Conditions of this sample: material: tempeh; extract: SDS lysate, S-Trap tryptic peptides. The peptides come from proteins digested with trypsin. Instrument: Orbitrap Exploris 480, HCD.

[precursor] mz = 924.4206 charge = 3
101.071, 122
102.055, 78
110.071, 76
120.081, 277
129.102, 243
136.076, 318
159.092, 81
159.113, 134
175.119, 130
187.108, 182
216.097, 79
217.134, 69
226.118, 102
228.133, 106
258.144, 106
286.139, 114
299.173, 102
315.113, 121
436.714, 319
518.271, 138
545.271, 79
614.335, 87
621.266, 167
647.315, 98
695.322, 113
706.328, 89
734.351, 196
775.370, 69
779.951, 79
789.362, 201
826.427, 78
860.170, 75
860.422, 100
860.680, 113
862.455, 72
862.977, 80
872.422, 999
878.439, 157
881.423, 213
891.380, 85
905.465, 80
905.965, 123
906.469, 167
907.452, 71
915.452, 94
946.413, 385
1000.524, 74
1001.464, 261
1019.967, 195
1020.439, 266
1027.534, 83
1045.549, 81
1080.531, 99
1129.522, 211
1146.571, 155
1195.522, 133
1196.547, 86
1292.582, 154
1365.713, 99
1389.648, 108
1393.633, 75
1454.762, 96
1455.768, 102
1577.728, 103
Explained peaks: 101.071 = imm. Q, 102.055 = imm. E, 120.081 = imm. F, 136.076 = imm. Y, 175.119 = y1, 216.097 = internal SQ, 226.118 = internal PQ, 286.139 = internal PST, 315.113 = internal PGC[Carbamidomethyl], 436.714 = y7(2+), 518.271 = y4, 647.315 = y5, 775.370 = y6, 789.362 = y13(2+), 872.422 = y7, 946.413 = y16(2+), 1001.464 = y8, 1129.522 = y9, 1292.582 = y10, 1393.633 = y11, 1577.728 = y13
First choice: NGIFGMIFPGC[Carbamidomethyl]PSTYQEPQESQQR, probability 99%
Backbone bonds with an ion: 11 of 23
Cleavage: one end was not made by the enzyme
Stretches of unproven order: N1-F8, P9-C11, P12-S13, S21-Q23